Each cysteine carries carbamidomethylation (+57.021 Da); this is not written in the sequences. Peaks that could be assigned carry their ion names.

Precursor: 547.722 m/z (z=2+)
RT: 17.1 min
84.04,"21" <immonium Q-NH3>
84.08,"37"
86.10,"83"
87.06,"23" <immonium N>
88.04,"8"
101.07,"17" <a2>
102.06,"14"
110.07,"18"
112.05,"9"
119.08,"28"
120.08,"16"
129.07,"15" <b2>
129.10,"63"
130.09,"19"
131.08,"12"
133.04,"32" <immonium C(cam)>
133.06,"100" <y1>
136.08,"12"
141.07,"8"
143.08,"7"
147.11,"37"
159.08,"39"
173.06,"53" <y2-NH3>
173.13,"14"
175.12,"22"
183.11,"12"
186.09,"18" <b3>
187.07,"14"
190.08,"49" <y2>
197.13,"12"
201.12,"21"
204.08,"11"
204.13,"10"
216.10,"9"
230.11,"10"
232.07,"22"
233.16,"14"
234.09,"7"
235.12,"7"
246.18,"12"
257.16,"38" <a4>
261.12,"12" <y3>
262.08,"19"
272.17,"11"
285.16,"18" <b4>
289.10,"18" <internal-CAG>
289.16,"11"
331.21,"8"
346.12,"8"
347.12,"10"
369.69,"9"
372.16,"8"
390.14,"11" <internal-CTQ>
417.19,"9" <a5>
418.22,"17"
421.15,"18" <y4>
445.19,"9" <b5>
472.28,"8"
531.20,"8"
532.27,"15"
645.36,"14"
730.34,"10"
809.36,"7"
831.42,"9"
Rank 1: AGGVCTQCAGN
Confidence in the match: 0.99
PTMs: only the fixed ones
Calculated mass: 1093.4281 Da
Intensity explained: 37%
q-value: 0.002
Protein: VSP with INR (GL50803_0014586, A0A644F893)
Organism: Giardia intestinalis
Observed mass: 1093.429 Da
Residues whose order the peaks leave open: A1-G2, T6-Q7

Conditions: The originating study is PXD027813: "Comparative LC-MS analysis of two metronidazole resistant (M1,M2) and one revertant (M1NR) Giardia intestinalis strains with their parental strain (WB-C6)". Organism: Giardia lamblia ATCC 50803. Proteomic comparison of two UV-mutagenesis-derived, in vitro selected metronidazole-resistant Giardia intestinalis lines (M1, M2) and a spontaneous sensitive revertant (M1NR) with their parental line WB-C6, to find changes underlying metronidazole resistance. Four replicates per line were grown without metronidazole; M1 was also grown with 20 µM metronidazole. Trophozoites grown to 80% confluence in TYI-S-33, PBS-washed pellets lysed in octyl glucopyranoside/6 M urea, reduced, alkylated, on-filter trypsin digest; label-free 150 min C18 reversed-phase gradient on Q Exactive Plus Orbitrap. Recorded for this sample: material: trophozoite cells; medium: TYI-S-33; strain: WB-C6; genotype: parental, metronidazole sensitive. Proteins were cut into peptides with trypsin. Fragmentation was carried out by HCD, with Q Exactive Plus as the instrument.